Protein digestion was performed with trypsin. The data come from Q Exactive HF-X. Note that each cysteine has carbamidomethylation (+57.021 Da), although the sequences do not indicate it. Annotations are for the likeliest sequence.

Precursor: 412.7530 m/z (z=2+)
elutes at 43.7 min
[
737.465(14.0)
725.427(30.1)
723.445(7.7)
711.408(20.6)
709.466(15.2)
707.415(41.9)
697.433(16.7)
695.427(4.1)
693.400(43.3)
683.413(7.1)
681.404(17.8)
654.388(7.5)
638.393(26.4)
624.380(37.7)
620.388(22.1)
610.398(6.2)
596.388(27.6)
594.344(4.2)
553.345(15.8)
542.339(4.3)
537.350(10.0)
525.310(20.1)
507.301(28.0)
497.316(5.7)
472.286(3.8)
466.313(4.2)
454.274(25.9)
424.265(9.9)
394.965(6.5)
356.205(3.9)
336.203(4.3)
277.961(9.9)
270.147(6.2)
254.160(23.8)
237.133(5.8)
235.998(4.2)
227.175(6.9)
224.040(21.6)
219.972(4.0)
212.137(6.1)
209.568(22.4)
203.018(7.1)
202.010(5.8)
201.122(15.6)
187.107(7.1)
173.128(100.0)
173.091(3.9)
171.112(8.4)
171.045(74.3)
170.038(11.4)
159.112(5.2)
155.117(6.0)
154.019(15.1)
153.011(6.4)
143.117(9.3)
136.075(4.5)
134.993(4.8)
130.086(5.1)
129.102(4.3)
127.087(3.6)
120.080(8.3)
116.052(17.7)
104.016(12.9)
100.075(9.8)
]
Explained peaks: y1-H2O+ = 129.102, y1-NH3+ = 130.086, a2+ = 173.128, b2+ = 201.122, VHV internal = 336.203, y4+ = 454.274, y5+ = 553.345, y6+ = 624.380, y7-H2O+ = 707.415, y7+ = 725.427
Candidate: VTAVHVAK
Confidence in the match: strong
Modifications: none | Monoisotopic mass: 823.4916 Da | Error: -0.2 ppm | Matched intensity: 30% | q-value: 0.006 | Observed mass: 823.491 Da | Residues the ladder does not order: H5-K8